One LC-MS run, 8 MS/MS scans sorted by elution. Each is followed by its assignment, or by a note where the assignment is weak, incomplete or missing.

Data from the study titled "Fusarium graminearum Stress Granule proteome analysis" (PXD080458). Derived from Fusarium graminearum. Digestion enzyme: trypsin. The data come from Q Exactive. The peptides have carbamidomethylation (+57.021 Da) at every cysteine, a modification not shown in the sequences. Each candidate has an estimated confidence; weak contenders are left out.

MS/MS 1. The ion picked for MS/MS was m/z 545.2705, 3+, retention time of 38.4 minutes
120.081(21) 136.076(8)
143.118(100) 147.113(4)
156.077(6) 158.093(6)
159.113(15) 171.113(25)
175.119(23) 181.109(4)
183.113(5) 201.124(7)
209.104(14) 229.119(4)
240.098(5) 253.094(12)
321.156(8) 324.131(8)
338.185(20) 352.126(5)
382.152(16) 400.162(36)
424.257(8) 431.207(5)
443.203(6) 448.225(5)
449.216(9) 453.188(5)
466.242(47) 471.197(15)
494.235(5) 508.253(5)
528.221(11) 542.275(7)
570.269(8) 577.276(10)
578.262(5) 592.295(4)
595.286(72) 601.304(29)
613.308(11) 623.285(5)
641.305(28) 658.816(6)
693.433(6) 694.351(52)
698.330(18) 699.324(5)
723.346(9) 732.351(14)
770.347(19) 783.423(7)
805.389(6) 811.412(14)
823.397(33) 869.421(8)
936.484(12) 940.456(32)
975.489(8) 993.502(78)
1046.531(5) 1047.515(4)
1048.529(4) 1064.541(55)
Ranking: {"AVFN(deam)HAGLEVEQYR": "99%"}
Chemical formula: C73H108N20O23
Monoisotopic mass: 1632.7896 Da
Explained intensity: 85%
Organism: Gibberella zeae
Peak identities:
120.081(21)(immonium F) 136.076(8)(immonium Y)
143.118(100)(a2) 147.113(4)(none)
156.077(6)(none) 158.093(6)(y1-NH3)
159.113(15)(none) 171.113(25)(b2)
175.119(23)(y1) 181.109(4)(int HA-CO)
183.113(5)(none) 201.124(7)(int EV-CO)
209.104(14)(int HA) 229.119(4)(int EV)
240.098(5)(none) 253.094(12)(int N(deam)H)
321.156(8)(b6++) 324.131(8)(int N(deam)HA)
338.185(20)(y2) 352.126(5)(none)
382.152(16)(none) 400.162(36)(int FN(deam)H)
424.257(8)(none) 431.207(5)(none)
443.203(6)(none) 448.225(5)(none)
449.216(9)(y3-NH3) 453.188(5)(none)
466.242(47)(y3) 471.197(15)(int FN(deam)HA)
494.235(5)(none) 508.253(5)(none)
528.221(11)(none) 542.275(7)(a5)
570.269(8)(b5) 577.276(10)(y4-H2O)
578.262(5)(y4-NH3) 592.295(4)(y10-H2O++)
595.286(72)(y4) 601.304(29)(y10++)
613.308(11)(a6) 623.285(5)(none)
641.305(28)(b6) 658.816(6)(y11++)
693.433(6)(none) 694.351(52)(y5)
698.330(18)(b7) 699.324(5)(none)
723.346(9)(y12-H2O++) 732.351(14)(y12++)
770.347(19)(none) 783.423(7)(a8)
805.389(6)(y6-H2O) 811.412(14)(b8)
823.397(33)(y6) 869.421(8)(none)
936.484(12)(y7) 940.456(32)(b9)
975.489(8)(y8-H2O) 993.502(78)(y8)
1046.531(5)(y9-H2O) 1047.515(4)(y9-NH3)
1048.529(4)(none) 1064.541(55)(y9)

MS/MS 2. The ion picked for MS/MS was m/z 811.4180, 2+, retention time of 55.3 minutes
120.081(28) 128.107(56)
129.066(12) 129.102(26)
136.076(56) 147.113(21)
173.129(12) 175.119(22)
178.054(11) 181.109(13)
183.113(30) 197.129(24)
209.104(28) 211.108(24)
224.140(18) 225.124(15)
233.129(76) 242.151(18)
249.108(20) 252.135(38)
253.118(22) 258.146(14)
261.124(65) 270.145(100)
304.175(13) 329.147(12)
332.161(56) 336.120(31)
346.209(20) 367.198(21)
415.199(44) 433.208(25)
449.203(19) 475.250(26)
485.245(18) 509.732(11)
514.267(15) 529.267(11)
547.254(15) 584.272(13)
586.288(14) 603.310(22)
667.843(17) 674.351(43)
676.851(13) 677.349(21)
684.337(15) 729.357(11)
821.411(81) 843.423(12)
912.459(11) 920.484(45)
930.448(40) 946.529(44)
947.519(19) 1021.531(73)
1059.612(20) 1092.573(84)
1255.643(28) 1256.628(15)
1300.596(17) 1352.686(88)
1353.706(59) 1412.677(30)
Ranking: {"(ac)-LNPYATVFAQEAQK": "60%"}
Peak identities:
120.081(28)(immonium F) 128.107(56)(a1)
129.066(12)(none) 129.102(26)(y1-H2O)
136.076(56)(immonium Y) 147.113(21)(y1)
173.129(12)(none) 175.119(22)(none)
178.054(11)(none) 181.109(13)(none)
183.113(30)(none) 197.129(24)(none)
209.104(28)(none) 211.108(24)(none)
224.140(18)(none) 225.124(15)(none)
233.129(76)(int PY-CO) 242.151(18)(a2)
249.108(20)(none) 252.135(38)(b2-H2O)
253.118(22)(b2-NH3) 258.146(14)(y2-NH3)
261.124(65)(int PY) 270.145(100)(b2)
304.175(13)(none) 329.147(12)(int AQE)
332.161(56)(int PYA) 336.120(31)(none)
346.209(20)(y3) 367.198(21)(b3)
415.199(44)(none) 433.208(25)(int PYAT)
449.203(19)(none) 475.250(26)(y4)
485.245(18)(none) 509.732(11)(none)
514.267(15)(none) 529.267(11)(none)
547.254(15)(none) 584.272(13)(b5-NH3)
586.288(14)(y5-NH3) 603.310(22)(y5)
667.843(17)(y12-H2O++) 674.351(43)(y6)
676.851(13)(y12++) 677.349(21)(y12++ isotope)
684.337(15)(b6-H2O) 729.357(11)(none)
821.411(81)(y7) 843.423(12)(none)
912.459(11)(none) 920.484(45)(y8)
930.448(40)(none) 946.529(44)(none)
947.519(19)(none) 1021.531(73)(y9)
1059.612(20)(none) 1092.573(84)(y10)
1255.643(28)(y11) 1256.628(15)(none)
1300.596(17)(none) 1352.686(88)(y12)
1353.706(59)(none) 1412.677(30)(none)

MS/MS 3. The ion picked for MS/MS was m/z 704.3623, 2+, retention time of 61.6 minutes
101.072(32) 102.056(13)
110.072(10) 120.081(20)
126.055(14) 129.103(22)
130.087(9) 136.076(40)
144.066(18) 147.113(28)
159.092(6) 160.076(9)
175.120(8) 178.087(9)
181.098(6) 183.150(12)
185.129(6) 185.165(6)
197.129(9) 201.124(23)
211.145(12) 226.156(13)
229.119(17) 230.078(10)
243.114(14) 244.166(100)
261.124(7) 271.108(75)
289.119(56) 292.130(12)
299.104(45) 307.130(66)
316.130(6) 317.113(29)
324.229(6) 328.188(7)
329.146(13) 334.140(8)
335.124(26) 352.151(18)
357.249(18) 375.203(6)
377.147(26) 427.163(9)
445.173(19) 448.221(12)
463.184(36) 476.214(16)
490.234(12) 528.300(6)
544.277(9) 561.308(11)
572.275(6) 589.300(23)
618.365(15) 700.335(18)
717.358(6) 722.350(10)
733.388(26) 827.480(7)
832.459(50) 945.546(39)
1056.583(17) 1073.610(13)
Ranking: {"(ac)-EYQIVDNFLPK": "80%"}
Peak identities:
101.072(32)(immonium Q) 102.056(13)(immonium E)
110.072(10)(none) 120.081(20)(immonium F)
126.055(14)(none) 129.103(22)(y1-H2O)
130.087(9)(y1-NH3) 136.076(40)(immonium Y)
144.066(18)(a1) 147.113(28)(y1)
159.092(6)(none) 160.076(9)(none)
175.120(8)(none) 178.087(9)(none)
181.098(6)(none) 183.150(12)(int LP-CO)
185.129(6)(none) 185.165(6)(none)
197.129(9)(none) 201.124(23)(none)
211.145(12)(int LP) 226.156(13)(y2-H2O)
229.119(17)(none) 230.078(10)(int DN)
243.114(14)(none) 244.166(100)(y2)
261.124(7)(none) 271.108(75)(none)
289.119(56)(none) 292.130(12)(int YQ)
299.104(45)(none) 307.130(66)(a2)
316.130(6)(none) 317.113(29)(b2-H2O)
324.229(6)(none) 328.188(7)(int IVD)
329.146(13)(int VDN) 334.140(8)(none)
335.124(26)(b2) 352.151(18)(none)
357.249(18)(y3) 375.203(6)(int NFL)
377.147(26)(int DNF) 427.163(9)(none)
445.173(19)(b3-H2O) 448.221(12)(none)
463.184(36)(b3) 476.214(16)(int VDNF)
490.234(12)(int DNFL) 528.300(6)(y9-H2O++)
544.277(9)(none) 561.308(11)(none)
572.275(6)(none) 589.300(23)(none)
618.365(15)(y5) 700.335(18)(none)
717.358(6)(none) 722.350(10)(none)
733.388(26)(y6) 827.480(7)(none)
832.459(50)(y7) 945.546(39)(y8)
1056.583(17)(y9-NH3) 1073.610(13)(y9)

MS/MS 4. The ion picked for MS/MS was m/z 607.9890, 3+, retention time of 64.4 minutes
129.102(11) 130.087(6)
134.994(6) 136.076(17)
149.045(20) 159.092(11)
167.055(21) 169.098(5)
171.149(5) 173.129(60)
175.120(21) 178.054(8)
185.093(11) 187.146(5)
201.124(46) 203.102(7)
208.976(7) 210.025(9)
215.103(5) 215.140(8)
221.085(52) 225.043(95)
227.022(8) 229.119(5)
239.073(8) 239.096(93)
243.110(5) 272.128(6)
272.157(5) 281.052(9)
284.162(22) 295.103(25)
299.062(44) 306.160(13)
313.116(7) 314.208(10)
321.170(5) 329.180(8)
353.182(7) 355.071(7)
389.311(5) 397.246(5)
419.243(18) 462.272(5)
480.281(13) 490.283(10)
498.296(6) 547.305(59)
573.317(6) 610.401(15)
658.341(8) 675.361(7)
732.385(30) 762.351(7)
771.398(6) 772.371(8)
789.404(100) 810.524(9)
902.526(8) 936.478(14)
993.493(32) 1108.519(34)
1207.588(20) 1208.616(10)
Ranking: {"SLITTVVN(deam)GFGGQGALMR": "90%"}
Chemical formula: C79H132N22O25S
Monoisotopic mass: 1820.9455 Da
Explained intensity: 47%
Peak identities:
129.102(11)(none) 130.087(6)(none)
134.994(6)(none) 136.076(17)(none)
149.045(20)(none) 159.092(11)(none)
167.055(21)(none) 169.098(5)(none)
171.149(5)(none) 173.129(60)(a2)
175.120(21)(y1) 178.054(8)(none)
185.093(11)(int TT-H2O) 187.146(5)(int IT-CO)
201.124(46)(b2) 203.102(7)(int TT)
208.976(7)(none) 210.025(9)(none)
215.103(5)(int VN(deam)) 215.140(8)(int IT)
221.085(52)(none) 225.043(95)(none)
227.022(8)(none) 229.119(5)(none)
239.073(8)(none) 239.096(93)(none)
243.110(5)(int GGQ) 272.128(6)(none)
272.157(5)(none) 281.052(9)(none)
284.162(22)(none) 295.103(25)(none)
299.062(44)(none) 306.160(13)(y2)
313.116(7)(none) 314.208(10)(b3)
321.170(5)(none) 329.180(8)(none)
353.182(7)(none) 355.071(7)(none)
389.311(5)(none) 397.246(5)(b4-H2O)
419.243(18)(y3) 462.272(5)(none)
480.281(13)(none) 490.283(10)(y4)
498.296(6)(b5-H2O) 547.305(59)(y5)
573.317(6)(none) 610.401(15)(none)
658.341(8)(y6-NH3) 675.361(7)(y6)
732.385(30)(y7) 762.351(7)(none)
771.398(6)(none) 772.371(8)(y8-NH3)
789.404(100)(y8) 810.524(9)(none)
902.526(8)(none) 936.478(14)(y9)
993.493(32)(y10) 1108.519(34)(y11)
1207.588(20)(y12) 1208.616(10)(none)

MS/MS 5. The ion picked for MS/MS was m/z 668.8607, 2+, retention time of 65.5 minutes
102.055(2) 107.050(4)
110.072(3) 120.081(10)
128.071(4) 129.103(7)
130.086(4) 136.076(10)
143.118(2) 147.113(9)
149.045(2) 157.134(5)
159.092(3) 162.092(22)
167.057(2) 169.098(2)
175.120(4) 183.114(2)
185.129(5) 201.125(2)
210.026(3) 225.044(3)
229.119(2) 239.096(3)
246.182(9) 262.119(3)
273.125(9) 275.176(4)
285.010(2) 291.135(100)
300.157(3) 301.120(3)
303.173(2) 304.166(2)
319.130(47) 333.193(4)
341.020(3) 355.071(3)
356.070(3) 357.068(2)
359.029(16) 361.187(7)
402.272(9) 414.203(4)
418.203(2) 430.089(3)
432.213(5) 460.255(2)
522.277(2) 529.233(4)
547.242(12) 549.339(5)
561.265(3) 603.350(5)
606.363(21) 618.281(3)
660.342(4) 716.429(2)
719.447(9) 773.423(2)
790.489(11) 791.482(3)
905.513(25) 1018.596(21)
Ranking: {"(+26)-EYLDAIGFGVVK": "85%"}
Monoisotopic mass: 1335.7075 Da
Explained intensity: 74%
Organism: Gibberella zeae
Peak identities:
102.055(2)(immonium E) 107.050(4)(none)
110.072(3)(none) 120.081(10)(immonium F)
128.071(4)(a1) 129.103(7)(y1-H2O)
130.086(4)(y1-NH3) 136.076(10)(immonium Y)
143.118(2)(none) 147.113(9)(y1)
149.045(2)(none) 157.134(5)(int AI-CO)
159.092(3)(none) 162.092(22)(none)
167.057(2)(none) 169.098(2)(none)
175.120(4)(none) 183.114(2)(none)
185.129(5)(int AI) 201.125(2)(int LD-CO)
210.026(3)(none) 225.044(3)(none)
229.119(2)(int LD) 239.096(3)(none)
246.182(9)(y2) 262.119(3)(int GFG)
273.125(9)(none) 275.176(4)(none)
285.010(2)(none) 291.135(100)(a2)
300.157(3)(int LDA) 301.120(3)(b2-H2O)
303.173(2)(none) 304.166(2)(int FGV)
319.130(47)(b2) 333.193(4)(none)
341.020(3)(none) 355.071(3)(none)
356.070(3)(none) 357.068(2)(none)
359.029(16)(none) 361.187(7)(int GFGV)
402.272(9)(y4) 414.203(4)(b3-H2O)
418.203(2)(none) 430.089(3)(none)
432.213(5)(b3) 460.255(2)(none)
522.277(2)(none) 529.233(4)(b4-H2O)
547.242(12)(b4) 549.339(5)(y5)
561.265(3)(none) 603.350(5)(none)
606.363(21)(y6) 618.281(3)(b5)
660.342(4)(none) 716.429(2)(none)
719.447(9)(y7) 773.423(2)(none)
790.489(11)(y8) 791.482(3)(none)
905.513(25)(y9) 1018.596(21)(y10)

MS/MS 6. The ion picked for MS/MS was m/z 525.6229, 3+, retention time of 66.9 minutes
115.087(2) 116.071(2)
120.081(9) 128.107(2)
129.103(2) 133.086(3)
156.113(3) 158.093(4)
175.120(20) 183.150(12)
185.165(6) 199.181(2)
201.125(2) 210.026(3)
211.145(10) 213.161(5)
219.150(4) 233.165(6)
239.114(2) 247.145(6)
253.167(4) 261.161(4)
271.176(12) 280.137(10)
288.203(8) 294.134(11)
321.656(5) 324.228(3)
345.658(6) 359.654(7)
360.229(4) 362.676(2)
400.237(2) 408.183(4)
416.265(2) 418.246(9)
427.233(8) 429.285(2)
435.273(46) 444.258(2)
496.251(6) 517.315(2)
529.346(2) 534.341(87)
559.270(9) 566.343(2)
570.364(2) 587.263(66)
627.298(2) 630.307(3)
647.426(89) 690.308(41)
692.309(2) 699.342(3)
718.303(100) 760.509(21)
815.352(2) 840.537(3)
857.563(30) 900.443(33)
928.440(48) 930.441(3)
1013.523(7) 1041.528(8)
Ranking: {"(ac)-LRDCMPLIVFIR": "75%"}
Peak identities:
115.087(2)(none) 116.071(2)(none)
120.081(9)(immonium F) 128.107(2)(a1)
129.103(2)(none) 133.086(3)(none)
156.113(3)(none) 158.093(4)(y1-NH3)
175.120(20)(y1) 183.150(12)(int PL-CO)
185.165(6)(int IV-CO) 199.181(2)(none)
201.125(2)(none) 210.026(3)(none)
211.145(10)(int PL) 213.161(5)(int IV)
219.150(4)(int VF-CO) 233.165(6)(int FI-CO)
239.114(2)(none) 247.145(6)(int VF)
253.167(4)(none) 261.161(4)(int FI)
271.176(12)(y2-NH3) 280.137(10)(none)
288.203(8)(y2) 294.134(11)(b4++)
321.656(5)(none) 324.228(3)(int PLI)
345.658(6)(none) 359.654(7)(b5++)
360.229(4)(int IVF) 362.676(2)(none)
400.237(2)(none) 408.183(4)(b6++)
416.265(2)(none) 418.246(9)(y3-NH3)
427.233(8)(b3) 429.285(2)(y7++)
435.273(46)(y3) 444.258(2)(none)
496.251(6)(none) 517.315(2)(y4-NH3)
529.346(2)(none) 534.341(87)(y4)
559.270(9)(a4) 566.343(2)(none)
570.364(2)(int PLIVF) 587.263(66)(b4)
627.298(2)(none) 630.307(3)(none)
647.426(89)(y5) 690.308(41)(a5)
692.309(2)(none) 699.342(3)(none)
718.303(100)(b5) 760.509(21)(y6)
815.352(2)(b6) 840.537(3)(y7-NH3)
857.563(30)(y7) 900.443(33)(a7)
928.440(48)(b7) 930.441(3)(none)
1013.523(7)(none) 1041.528(8)(b8)

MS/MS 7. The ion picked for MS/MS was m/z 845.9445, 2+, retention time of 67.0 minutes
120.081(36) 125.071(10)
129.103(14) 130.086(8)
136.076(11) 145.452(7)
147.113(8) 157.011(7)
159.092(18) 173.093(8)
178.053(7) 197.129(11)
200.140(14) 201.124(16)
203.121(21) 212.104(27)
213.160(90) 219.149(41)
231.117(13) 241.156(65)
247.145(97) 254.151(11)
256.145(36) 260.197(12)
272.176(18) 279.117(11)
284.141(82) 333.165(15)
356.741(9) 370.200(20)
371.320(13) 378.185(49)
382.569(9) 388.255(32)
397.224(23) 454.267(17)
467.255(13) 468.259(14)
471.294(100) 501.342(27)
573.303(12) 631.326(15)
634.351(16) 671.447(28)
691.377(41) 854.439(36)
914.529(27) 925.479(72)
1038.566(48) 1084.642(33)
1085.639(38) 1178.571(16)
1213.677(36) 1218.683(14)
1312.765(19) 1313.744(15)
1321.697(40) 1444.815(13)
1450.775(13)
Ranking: {"(ac)-VVEPWIAYGYPNLK": "85%"}
Chemical formula: C83H119N17O21
Monoisotopic mass: 1689.8766 Da
Explained intensity: 43%
Organism: Gibberella zeae
Peak identities:
120.081(36)(none) 125.071(10)(none)
129.103(14)(y1-H2O) 130.086(8)(y1-NH3)
136.076(11)(immonium Y) 145.452(7)(none)
147.113(8)(y1) 157.011(7)(none)
159.092(18)(immonium W) 173.093(8)(none)
178.053(7)(none) 197.129(11)(none)
200.140(14)(none) 201.124(16)(none)
203.121(21)(none) 212.104(27)(none)
213.160(90)(a2) 219.149(41)(none)
231.117(13)(none) 241.156(65)(b2)
247.145(97)(none) 254.151(11)(none)
256.145(36)(none) 260.197(12)(y2)
272.176(18)(none) 279.117(11)(none)
284.141(82)(none) 333.165(15)(none)
356.741(9)(none) 370.200(20)(b3)
371.320(13)(none) 378.185(49)(none)
382.569(9)(none) 388.255(32)(none)
397.224(23)(int PWI) 454.267(17)(y4-NH3)
467.255(13)(b4) 468.259(14)(int PWIA)
471.294(100)(y4) 501.342(27)(none)
573.303(12)(none) 631.326(15)(int PWIAY)
634.351(16)(y5) 671.447(28)(none)
691.377(41)(y6) 854.439(36)(y7)
914.529(27)(none) 925.479(72)(y8)
1038.566(48)(y9) 1084.642(33)(none)
1085.639(38)(none) 1178.571(16)(none)
1213.677(36)(none) 1218.683(14)(none)
1312.765(19)(none) 1313.744(15)(none)
1321.697(40)(y11) 1444.815(13)(none)
1450.775(13)(none)

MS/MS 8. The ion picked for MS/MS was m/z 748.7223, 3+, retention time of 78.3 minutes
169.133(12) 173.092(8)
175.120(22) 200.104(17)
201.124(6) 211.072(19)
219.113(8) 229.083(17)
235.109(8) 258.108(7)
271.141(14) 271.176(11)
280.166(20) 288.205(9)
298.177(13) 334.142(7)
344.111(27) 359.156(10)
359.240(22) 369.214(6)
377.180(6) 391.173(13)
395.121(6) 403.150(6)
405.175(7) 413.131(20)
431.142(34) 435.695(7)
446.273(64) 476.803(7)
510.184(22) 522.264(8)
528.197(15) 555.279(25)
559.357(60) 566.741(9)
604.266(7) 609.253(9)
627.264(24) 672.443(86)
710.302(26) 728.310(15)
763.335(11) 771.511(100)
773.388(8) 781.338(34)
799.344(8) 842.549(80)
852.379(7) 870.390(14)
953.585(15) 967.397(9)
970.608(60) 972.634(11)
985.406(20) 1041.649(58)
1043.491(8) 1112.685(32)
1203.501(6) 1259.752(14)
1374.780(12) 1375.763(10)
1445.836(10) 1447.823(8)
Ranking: {"(ac)-ADDSPVTAADFAAQAVLISALR": "80%"}
Peak identities:
169.133(12)(none) 173.092(8)(int TA)
175.120(22)(y1) 200.104(17)(int AQ)
201.124(6)(int VT) 211.072(19)(b2-H2O)
219.113(8)(int FA) 229.083(17)(b2)
235.109(8)(none) 258.108(7)(int AAD)
271.141(14)(int AAQ) 271.176(11)(y2-NH3)
280.166(20)(int PVT-H2O) 288.205(9)(y2)
298.177(13)(int PVT) 334.142(7)(int ADF)
344.111(27)(b3) 359.156(10)(int TAAD)
359.240(22)(y3) 369.214(6)(int PVTA)
377.180(6)(none) 391.173(13)(none)
395.121(6)(none) 403.150(6)(a4)
405.175(7)(int AADF) 413.131(20)(b4-H2O)
431.142(34)(b4) 435.695(7)(none)
446.273(64)(y4) 476.803(7)(y9-H2O++)
510.184(22)(b5-H2O) 522.264(8)(none)
528.197(15)(b5) 555.279(25)(int PVTAAD)
559.357(60)(y5) 566.741(9)(none)
604.266(7)(none) 609.253(9)(b6-H2O)
627.264(24)(b6) 672.443(86)(y6)
710.302(26)(b7-H2O) 728.310(15)(b7)
763.335(11)(none) 771.511(100)(y7)
773.388(8)(none) 781.338(34)(b8-H2O)
799.344(8)(b8) 842.549(80)(y8)
852.379(7)(b9-H2O) 870.390(14)(b9)
953.585(15)(y9-NH3) 967.397(9)(b10-H2O)
970.608(60)(y9) 972.634(11)(none)
985.406(20)(b10) 1041.649(58)(y10)
1043.491(8)(none) 1112.685(32)(y11)
1203.501(6)(none) 1259.752(14)(y12)
1374.780(12)(y13) 1375.763(10)(none)
1445.836(10)(y14) 1447.823(8)(none)